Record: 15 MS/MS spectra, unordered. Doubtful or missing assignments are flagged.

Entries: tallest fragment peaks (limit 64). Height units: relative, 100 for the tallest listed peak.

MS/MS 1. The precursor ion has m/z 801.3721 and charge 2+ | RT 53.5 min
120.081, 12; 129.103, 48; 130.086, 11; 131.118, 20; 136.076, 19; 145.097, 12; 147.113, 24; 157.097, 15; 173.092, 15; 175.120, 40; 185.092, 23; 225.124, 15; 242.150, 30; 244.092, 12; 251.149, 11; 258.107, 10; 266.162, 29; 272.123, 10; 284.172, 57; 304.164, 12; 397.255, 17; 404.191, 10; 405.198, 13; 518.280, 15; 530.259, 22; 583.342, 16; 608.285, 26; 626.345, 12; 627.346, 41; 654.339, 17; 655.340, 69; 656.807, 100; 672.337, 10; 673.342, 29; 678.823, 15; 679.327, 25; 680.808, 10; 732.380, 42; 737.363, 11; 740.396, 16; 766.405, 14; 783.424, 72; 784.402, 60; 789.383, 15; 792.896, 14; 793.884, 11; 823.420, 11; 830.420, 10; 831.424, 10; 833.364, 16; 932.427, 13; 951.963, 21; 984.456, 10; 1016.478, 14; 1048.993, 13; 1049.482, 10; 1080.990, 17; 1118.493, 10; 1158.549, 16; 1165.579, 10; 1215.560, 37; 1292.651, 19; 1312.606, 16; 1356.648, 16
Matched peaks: 129.103 is y1-H2O | 130.086 is y1-NH3 | 136.076 is imm. Y | 147.113 is y1 | 185.092 is b2-H2O | 272.123 is b3-H2O | 608.285 is y10++ | 656.807 is y11++ | 833.364 is y7 | 932.427 is y8 | 1118.493 is y9 | 1215.560 is y10 | 1312.606 is y11
Proposed peptide: TTSPPE(+57.02)VSGYSYEK
Certainty: tentative, 40%

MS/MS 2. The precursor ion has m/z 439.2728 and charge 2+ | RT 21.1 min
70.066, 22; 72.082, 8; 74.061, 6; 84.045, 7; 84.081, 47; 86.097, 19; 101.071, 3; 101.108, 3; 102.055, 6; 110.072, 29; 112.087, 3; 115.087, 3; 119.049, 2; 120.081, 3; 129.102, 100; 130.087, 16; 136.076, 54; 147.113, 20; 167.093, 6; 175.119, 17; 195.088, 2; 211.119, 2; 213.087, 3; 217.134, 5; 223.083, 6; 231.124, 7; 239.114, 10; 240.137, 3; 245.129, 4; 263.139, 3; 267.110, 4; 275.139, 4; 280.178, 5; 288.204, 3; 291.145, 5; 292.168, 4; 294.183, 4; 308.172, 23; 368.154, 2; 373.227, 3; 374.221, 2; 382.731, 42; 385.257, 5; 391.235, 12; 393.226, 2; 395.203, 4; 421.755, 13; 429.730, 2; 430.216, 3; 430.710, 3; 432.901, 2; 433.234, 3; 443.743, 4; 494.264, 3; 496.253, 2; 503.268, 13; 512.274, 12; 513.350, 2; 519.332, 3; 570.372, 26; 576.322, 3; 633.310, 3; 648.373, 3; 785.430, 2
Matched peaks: 70.066 is imm. P | 84.081 is imm. K-NH3 | 86.097 is imm. L/I | 101.108 is imm. K | 110.072 is imm. H | 112.087 is imm. R-NH3 | 175.119 is y1 | 280.178 is a2 | 288.204 is y2 | 308.172 is b2 | 374.221 is y6-NH3++ | 382.731 is y6++ | 385.257 is y3 | 513.350 is y4 | 570.372 is y5
Proposed peptide: LH(+57.02)GKPIR
Certainty: fair, 65%

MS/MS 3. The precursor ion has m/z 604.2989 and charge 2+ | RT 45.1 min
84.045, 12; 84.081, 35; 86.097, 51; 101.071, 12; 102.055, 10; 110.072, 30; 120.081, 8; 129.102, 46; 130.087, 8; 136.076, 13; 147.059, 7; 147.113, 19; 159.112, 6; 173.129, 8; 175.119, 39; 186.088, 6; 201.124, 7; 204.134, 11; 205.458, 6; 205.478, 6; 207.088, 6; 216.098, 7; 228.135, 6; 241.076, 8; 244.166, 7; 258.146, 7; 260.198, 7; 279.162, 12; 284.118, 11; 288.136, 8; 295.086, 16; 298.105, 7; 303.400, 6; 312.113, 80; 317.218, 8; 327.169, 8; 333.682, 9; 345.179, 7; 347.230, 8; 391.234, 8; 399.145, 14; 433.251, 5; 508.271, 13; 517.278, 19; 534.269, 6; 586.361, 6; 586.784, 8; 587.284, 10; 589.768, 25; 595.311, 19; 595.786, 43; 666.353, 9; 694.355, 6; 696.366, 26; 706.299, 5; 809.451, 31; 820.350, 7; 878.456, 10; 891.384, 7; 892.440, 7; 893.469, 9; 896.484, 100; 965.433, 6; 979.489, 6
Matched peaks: 86.097 is imm. L/I | 110.072 is imm. H | 136.076 is imm. Y | 147.059 is a1 | 173.129 is internal SL-CO | 175.119 is y1 | 201.124 is internal SL | 284.118 is a2 | 312.113 is b2 | 399.145 is b3 | 508.271 is y9-H2O++ | 517.278 is y9++ | 595.786 is prec-NH3++ | 696.366 is y6 | 809.451 is y7 | 896.484 is y8
Proposed peptide: C(+71.04)HSLTASYVR
Certainty: good, 90%
Backbone bonds with an ion: 5 of 9

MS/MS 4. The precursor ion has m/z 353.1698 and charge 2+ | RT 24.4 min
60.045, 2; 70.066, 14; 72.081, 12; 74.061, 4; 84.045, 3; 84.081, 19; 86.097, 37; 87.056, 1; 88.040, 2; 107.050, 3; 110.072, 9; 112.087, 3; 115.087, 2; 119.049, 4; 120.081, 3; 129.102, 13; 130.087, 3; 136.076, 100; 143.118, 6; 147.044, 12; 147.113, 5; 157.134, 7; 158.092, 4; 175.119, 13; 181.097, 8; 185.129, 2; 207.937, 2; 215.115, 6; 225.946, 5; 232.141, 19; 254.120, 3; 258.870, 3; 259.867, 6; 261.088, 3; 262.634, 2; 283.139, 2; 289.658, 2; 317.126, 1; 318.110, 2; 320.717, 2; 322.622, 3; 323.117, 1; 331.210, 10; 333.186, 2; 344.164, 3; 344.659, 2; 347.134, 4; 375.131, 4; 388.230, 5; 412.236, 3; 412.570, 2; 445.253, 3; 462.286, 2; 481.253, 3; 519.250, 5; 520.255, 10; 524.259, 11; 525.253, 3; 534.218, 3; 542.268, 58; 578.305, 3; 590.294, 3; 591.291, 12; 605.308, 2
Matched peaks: 72.081 is imm. V | 112.087 is imm. R-NH3 | 136.076 is imm. Y | 158.092 is y1-NH3 | 175.119 is y1 | 215.115 is y2-NH3 | 232.141 is y2 | 261.088 is b2 | 318.110 is b3 | 331.210 is y3 | 344.164 is prec-H2O++ | 344.659 is prec-NH3++ | 347.134 is a4 | 375.131 is b4 | 388.230 is y4 | 445.253 is y5 | 542.268 is y6
Proposed peptide: YN(-17.03)GGVGR
Certainty: fair, 75%

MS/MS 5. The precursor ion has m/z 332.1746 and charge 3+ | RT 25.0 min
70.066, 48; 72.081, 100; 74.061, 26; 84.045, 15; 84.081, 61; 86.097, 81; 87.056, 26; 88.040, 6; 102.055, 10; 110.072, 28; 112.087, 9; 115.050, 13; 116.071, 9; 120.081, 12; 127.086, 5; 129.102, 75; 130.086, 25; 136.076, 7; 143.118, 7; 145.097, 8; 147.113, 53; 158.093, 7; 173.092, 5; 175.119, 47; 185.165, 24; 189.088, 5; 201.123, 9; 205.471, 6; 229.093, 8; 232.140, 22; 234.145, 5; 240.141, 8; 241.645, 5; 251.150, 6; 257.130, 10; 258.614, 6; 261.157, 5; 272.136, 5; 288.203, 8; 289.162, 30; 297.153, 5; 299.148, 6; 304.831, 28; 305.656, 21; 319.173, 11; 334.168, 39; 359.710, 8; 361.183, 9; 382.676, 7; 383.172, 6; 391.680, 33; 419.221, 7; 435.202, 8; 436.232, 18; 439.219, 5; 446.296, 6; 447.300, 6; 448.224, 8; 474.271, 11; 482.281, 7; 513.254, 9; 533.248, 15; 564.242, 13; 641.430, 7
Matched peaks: 70.066 is imm. P | 72.081 is imm. V | 86.097 is imm. L/I | 88.040 is imm. D | 110.072 is imm. H | 112.087 is imm. R-NH3 | 158.093 is y1-NH3 | 175.119 is y1 | 185.165 is a2 | 232.140 is y2 | 257.130 is y4++ | 305.656 is y5++ | 319.173 is y3 | 334.168 is y6++ | 382.676 is y7-H2O++ | 391.680 is y7++ | 439.219 is y8-H2O++ | 448.224 is y8++ | 513.254 is y4
Proposed peptide: VIDGPH(+57.02)SGR
Certainty: good, 90%
Backbone bonds with an ion: 8 of 8

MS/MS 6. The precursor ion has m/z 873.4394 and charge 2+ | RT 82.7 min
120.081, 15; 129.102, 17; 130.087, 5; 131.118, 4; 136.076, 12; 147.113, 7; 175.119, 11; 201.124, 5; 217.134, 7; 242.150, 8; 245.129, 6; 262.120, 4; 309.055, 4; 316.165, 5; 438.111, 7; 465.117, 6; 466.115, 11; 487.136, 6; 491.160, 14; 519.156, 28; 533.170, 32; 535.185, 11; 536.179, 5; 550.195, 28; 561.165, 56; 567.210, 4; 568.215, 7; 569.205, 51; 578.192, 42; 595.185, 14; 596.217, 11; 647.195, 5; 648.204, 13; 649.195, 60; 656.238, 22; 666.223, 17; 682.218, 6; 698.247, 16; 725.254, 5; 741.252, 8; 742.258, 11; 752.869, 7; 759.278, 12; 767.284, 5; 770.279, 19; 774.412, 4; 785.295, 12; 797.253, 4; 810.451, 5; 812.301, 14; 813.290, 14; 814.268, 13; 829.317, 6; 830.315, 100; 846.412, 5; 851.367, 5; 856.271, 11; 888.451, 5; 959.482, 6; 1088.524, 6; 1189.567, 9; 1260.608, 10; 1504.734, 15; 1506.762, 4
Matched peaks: 120.081 is imm. F | 175.119 is y1 | 242.150 is b2 | 752.869 is y13++ | 888.451 is y7 | 959.482 is y8 | 1088.524 is y9 | 1189.567 is y10 | 1260.608 is y11 | 1504.734 is y13
Proposed peptide: LQPFATEADVE(+57.02)EALR
Certainty: speculative, 15%
Other possibilities: LQPFATEADVEE(+57.02)ALR, speculative, 15%; LQPFATEAD(+57.02)VEEALR, speculative, 10%
The doubt is over which residue is modified.

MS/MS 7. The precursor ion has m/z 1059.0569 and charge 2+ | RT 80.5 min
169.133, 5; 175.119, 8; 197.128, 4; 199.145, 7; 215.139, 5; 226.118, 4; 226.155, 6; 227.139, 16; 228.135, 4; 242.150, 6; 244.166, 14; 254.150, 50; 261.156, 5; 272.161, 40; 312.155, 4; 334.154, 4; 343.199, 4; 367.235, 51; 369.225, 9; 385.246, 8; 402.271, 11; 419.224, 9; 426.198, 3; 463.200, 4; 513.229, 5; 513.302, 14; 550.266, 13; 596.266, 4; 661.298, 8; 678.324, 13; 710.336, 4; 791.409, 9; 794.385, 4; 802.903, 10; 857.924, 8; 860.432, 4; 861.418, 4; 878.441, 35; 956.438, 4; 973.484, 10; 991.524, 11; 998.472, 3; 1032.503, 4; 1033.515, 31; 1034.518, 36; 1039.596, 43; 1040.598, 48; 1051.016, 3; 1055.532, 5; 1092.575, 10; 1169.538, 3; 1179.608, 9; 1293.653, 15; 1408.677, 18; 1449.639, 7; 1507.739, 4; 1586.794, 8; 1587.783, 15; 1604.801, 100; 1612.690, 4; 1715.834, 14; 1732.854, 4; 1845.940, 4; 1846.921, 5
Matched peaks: 169.133 is internal PV-CO | 197.128 is internal PV | 215.139 is internal TL | 226.118 is internal QP | 242.150 is internal LQ | 244.166 is a2 | 254.150 is b2-H2O | 261.156 is y2 | 272.161 is b2 | 312.155 is internal PVD | 343.199 is internal TLQ | 367.235 is b3-H2O | 385.246 is b3 | 419.224 is y4 | 426.198 is internal PVDN | 513.229 is internal PVDNS | 513.302 is b4 | 550.266 is y5 | 661.298 is y6-NH3 | 678.324 is y6 | 791.409 is y7 | 794.385 is y15-NH3++ | 802.903 is y15++ | 857.924 is y16-H2O++ | 860.432 is y8-H2O | 861.418 is y8-NH3 | 878.441 is y8 | 991.524 is y9 | 1092.575 is y10 | 1179.608 is y11 | 1293.653 is y12 | 1408.677 is y13 | 1507.739 is y14 | 1586.794 is y15-H2O | 1587.783 is y15-NH3 | 1604.801 is y15 | 1715.834 is y16-NH3 | 1732.854 is y16 | 1845.940 is y17
Proposed peptide: (+57.02)-LTLQPVDNSTISLQMGTNK
Certainty: fair, 70%

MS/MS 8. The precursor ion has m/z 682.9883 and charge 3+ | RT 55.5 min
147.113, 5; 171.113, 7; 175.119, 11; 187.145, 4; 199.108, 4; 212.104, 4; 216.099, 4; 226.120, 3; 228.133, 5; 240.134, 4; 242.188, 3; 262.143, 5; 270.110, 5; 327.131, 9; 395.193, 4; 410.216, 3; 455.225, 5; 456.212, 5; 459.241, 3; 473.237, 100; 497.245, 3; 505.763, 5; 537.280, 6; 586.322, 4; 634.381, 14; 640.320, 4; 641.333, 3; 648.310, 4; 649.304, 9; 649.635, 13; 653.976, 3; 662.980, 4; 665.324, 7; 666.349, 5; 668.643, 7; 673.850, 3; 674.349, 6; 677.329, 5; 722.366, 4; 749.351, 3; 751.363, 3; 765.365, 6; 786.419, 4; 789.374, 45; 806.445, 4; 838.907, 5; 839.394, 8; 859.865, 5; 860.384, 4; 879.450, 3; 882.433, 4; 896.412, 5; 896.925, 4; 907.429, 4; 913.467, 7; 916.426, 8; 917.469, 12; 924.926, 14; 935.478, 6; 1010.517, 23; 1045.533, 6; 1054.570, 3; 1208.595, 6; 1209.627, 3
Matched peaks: 171.113 is a2 | 175.119 is y1 | 199.108 is b2 | 228.133 is a3 | 270.110 is internal PGD | 395.193 is y6++ | 459.241 is y7++ | 640.320 is y10++ | 649.304 is y16+++ | 649.635 is y16+++ iso1 | 765.365 is y12++ | 789.374 is y6 | 838.907 is y13++ | 896.412 is y14++ | 917.469 is y7 | 924.926 is y15++ | 1045.533 is y8 | 1208.595 is y9
Proposed peptide: TPGDFSYAYQKPE(+57.02)ETTR
Certainty: speculative, 35%
Other possibilities: TPGDFSYAYQKPEE(+57.02)TTR, speculative, 35%
The doubt is over which residue is modified.

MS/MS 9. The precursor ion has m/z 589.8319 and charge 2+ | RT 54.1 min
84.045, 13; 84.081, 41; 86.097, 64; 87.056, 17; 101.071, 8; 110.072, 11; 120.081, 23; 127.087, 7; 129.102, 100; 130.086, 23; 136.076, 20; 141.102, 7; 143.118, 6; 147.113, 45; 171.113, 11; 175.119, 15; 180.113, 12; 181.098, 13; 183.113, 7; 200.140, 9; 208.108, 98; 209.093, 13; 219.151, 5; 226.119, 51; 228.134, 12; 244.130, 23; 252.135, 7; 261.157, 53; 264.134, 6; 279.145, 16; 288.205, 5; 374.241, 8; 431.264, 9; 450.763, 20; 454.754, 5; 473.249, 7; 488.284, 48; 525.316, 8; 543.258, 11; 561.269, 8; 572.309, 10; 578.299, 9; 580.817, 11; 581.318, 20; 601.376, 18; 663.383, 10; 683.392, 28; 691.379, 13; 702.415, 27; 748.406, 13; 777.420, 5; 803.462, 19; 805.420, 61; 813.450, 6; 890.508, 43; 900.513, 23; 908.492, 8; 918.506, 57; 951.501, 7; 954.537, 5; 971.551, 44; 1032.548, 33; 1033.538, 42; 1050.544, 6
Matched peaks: -
Proposed peptide: no confident match

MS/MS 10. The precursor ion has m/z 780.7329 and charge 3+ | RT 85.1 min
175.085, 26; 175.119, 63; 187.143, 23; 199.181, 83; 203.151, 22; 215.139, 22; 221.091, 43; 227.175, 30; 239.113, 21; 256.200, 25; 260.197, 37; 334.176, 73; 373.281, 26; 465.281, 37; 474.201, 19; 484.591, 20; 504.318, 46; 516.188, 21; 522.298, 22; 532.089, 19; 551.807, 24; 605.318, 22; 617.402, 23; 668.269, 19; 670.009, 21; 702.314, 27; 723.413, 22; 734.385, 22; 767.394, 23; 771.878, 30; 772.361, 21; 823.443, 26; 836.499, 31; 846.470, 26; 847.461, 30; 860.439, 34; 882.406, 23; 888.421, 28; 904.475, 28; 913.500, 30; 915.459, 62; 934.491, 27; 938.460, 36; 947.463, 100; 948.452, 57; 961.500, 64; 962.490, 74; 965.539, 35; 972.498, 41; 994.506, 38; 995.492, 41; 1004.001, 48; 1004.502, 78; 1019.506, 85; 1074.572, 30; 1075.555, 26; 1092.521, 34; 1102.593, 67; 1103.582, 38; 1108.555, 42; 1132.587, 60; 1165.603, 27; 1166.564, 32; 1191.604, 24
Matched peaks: 175.119 is y1 | 221.091 is b2 | 334.176 is b3 | 551.807 is y9++ | 723.413 is y6 | 836.499 is y7 | 860.439 is y14++ | 915.459 is y15-CH4SO++ | 938.460 is y15-H2O++ | 947.463 is y15++ | 965.539 is y8 | 995.492 is y16-NH3++ | 1004.001 is y16++ | 1004.502 is y16++ iso1 | 1102.593 is y9
Proposed peptide: YGIIC(+71.04)M(+15.99)EDLIHEIYTVGKR
Certainty: good, 90%
Backbone bonds with an ion: 9 of 18

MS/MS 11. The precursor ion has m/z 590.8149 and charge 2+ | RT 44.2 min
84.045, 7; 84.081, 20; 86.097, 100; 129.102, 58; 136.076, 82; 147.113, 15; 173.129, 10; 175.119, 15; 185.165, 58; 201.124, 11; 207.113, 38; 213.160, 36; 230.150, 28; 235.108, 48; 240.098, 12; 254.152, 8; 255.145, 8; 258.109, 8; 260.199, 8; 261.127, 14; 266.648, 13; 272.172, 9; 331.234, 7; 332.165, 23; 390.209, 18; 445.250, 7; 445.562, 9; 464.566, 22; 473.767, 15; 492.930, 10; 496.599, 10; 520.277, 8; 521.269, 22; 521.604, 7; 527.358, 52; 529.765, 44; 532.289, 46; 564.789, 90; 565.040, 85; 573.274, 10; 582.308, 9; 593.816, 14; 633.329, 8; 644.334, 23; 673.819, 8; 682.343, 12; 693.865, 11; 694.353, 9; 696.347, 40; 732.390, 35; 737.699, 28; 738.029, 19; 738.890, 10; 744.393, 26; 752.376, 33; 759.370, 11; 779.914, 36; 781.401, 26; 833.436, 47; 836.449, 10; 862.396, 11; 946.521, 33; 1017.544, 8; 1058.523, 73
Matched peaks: 84.081 is imm. K-NH3 | 86.097 is imm. L/I | 129.102 is y1-H2O | 136.076 is imm. Y | 147.113 is y1 | 207.113 is a2 | 235.108 is b2 | 473.767 is y8++ | 732.390 is y6 | 833.436 is y7 | 946.521 is y8
Proposed peptide: YALTGDE(+57.02)VKK
Certainty: speculative, 35%
Other possibilities: YALTGDEVK(+57.02)K, speculative, 25%; YALTGD(+57.02)EVKK, speculative, 15%
The doubt is over which residue is modified.

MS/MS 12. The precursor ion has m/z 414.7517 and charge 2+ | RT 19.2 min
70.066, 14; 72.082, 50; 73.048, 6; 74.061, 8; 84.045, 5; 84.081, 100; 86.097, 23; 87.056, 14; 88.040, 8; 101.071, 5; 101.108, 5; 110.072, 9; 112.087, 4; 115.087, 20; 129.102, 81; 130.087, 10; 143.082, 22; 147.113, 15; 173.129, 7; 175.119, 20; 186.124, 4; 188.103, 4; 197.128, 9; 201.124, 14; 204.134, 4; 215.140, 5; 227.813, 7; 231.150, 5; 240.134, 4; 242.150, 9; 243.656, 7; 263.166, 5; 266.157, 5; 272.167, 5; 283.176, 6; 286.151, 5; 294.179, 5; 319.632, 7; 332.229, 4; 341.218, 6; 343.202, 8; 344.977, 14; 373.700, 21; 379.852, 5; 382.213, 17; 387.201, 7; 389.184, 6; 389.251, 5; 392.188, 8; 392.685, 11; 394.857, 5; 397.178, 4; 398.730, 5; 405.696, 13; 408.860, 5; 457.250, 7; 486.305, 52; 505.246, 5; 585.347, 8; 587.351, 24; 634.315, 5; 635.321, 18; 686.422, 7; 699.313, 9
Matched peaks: 70.066 is imm. P | 72.082 is imm. V | 74.061 is imm. T | 84.081 is imm. K-NH3 | 101.108 is imm. K | 115.087 is a2 | 129.102 is y1-H2O | 130.087 is y1-NH3 | 143.082 is b2 | 147.113 is y1 | 242.150 is b3 | 243.656 is y4++ | 294.179 is y5++ | 332.229 is y2 | 343.202 is b4 | 389.251 is y3 | 486.305 is y4 | 587.351 is y5 | 686.422 is y6
Proposed peptide: AAVTPGK(+57.02)K
Certainty: fair, 75%

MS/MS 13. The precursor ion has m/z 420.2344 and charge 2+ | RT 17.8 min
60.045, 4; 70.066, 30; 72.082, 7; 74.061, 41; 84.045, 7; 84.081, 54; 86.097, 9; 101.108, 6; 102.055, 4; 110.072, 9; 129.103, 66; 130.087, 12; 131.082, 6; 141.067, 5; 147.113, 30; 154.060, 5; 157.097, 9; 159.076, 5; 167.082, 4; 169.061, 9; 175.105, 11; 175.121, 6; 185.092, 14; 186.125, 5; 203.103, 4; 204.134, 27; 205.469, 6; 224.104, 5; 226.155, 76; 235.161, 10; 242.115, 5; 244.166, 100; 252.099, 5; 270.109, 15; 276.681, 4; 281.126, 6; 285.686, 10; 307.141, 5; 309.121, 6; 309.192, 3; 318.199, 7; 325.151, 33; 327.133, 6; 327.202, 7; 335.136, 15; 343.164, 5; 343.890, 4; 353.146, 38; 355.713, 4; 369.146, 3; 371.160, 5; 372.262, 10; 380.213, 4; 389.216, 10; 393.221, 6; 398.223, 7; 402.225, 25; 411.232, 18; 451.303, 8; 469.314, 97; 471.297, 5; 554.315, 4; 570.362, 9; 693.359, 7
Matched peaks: 70.066 is imm. P | 74.061 is imm. T | 84.045 is a1 | 84.081 is imm. K-NH3 | 101.108 is imm. K | 102.055 is imm. E | 129.103 is y1-H2O | 130.087 is y1-NH3 | 131.082 is internal GT-CO | 141.067 is a2 | 147.113 is y1 | 159.076 is internal GT | 169.061 is b2 | 185.092 is internal TT-H2O | 203.103 is internal TT | 226.155 is y2-H2O | 235.161 is y4++ | 242.115 is a3 | 244.166 is y2 | 252.099 is b3-H2O | 270.109 is b3 | 276.681 is y5-H2O++ | 285.686 is y5++ | 327.202 is y6-H2O++ | 343.164 is a4 | 353.146 is b4-H2O | 355.713 is y7-H2O++ | 371.160 is b4 | 372.262 is y3 | 411.232 is prec-H2O++ | 451.303 is y4-H2O | 469.314 is y4 | 570.362 is y5 | 693.359 is b7
Proposed peptide: (-18.01)-EGTTPKPK
Certainty: tentative, 55%

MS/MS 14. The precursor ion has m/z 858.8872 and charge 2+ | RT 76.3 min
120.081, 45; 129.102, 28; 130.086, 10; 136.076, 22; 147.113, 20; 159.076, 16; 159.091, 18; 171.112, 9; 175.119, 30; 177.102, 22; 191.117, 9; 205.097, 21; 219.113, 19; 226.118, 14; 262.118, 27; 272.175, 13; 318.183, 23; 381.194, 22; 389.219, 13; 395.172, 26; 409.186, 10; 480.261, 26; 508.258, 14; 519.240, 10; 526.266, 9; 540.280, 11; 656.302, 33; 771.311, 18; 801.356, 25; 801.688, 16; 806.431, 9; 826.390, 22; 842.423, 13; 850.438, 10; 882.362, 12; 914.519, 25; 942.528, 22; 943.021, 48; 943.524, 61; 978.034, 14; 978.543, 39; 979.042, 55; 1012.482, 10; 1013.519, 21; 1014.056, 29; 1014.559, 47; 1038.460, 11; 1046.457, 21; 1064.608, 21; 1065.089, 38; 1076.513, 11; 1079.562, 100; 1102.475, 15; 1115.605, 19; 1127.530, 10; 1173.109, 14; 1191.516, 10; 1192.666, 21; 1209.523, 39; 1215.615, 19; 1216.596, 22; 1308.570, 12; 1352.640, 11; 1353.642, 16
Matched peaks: 120.081 is imm. F | 129.102 is y1-H2O | 130.086 is y1-NH3 | 136.076 is imm. Y | 147.113 is y1 | 177.102 is a2 | 205.097 is b2 | 262.118 is b3 | 381.194 is a4 | 409.186 is b4 | 480.261 is a5 | 508.258 is b5 | 519.240 is y5 | 656.302 is y6 | 882.362 is y8-NH3 | 1046.457 is y9 | 1191.516 is y10-H2O | 1209.523 is y10 | 1308.570 is y11
Proposed peptide: GFGFVYFQN(+0.98)HDAADK
Certainty: good, 90%
Other possibilities: GFGFVYFQ(+0.98)NHDAADK, speculative, 5%
The doubt is over which residue is modified.
Backbone bonds with an ion: 8 of 14

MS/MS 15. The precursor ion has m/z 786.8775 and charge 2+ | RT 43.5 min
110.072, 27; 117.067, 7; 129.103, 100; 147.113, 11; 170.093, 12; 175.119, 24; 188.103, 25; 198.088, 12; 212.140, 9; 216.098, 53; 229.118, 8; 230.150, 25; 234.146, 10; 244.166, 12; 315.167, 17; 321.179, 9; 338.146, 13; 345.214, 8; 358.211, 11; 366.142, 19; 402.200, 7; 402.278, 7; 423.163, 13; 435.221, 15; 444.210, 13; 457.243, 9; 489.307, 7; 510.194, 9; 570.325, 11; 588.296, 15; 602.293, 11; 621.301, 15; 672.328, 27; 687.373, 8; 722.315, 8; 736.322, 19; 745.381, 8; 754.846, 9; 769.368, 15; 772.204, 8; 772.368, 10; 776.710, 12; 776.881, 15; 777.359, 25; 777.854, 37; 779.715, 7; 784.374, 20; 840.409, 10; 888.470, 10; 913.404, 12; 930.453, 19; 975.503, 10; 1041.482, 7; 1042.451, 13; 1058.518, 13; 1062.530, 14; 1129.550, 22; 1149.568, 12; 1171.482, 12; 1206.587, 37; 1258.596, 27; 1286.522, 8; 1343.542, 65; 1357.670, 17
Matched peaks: 117.067 is a1 | 129.103 is y1-H2O | 147.113 is y1 | 188.103 is a2 | 198.088 is b2-H2O | 216.098 is b2 | 244.166 is y2 | 315.167 is b3 | 358.211 is y3 | 444.210 is b4 | 588.296 is y5 | 687.373 is y6 | 930.453 is y8 | 1041.482 is y9-NH3 | 1058.518 is y9 | 1129.550 is y10 | 1258.596 is y11 | 1357.670 is y12
Proposed peptide: (+57.02)-SAVEAQNEVTENPK
Certainty: fair, 70%

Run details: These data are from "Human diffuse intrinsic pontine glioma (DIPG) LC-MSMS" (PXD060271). Sample organism: Homo sapiens. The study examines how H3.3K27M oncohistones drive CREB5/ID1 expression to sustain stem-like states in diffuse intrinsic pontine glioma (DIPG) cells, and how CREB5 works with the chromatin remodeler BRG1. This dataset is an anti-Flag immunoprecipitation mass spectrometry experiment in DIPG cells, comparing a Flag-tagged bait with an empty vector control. The digestion used trypsin. The instrument in this experiment was Q Exactive HF; ions were fragmented by HCD.